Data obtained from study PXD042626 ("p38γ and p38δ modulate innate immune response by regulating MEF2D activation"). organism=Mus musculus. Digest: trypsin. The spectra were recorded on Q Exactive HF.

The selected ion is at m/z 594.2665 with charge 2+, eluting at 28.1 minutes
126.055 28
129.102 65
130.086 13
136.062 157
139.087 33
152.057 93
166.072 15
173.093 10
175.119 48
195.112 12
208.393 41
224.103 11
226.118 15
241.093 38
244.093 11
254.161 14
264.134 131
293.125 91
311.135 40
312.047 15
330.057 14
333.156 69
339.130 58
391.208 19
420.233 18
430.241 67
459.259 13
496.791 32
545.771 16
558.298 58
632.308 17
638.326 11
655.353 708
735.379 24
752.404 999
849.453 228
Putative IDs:
1) NGS[Phospho]PPPGAPASR (prob. 99%)
Chemical formula: C46H75N16O19P | Monoisotopic mass: 1186.5132 Da | Precursor error: +4.4 ppm | Cleavages seen: 6 of 11 | Organism: Mus musculus | Observed mass: 1186.518 Da
Assigned peaks:
ion	m/z
y1+	175.119
y4+	430.241
y6+	558.298
y7+	655.353
y8+	752.404
y9+	849.453
y7-NH3+	638.326
y8-NH3+	735.379
b3-H3PO4+	241.093
int(PP)	195.112
int(PGA)	226.118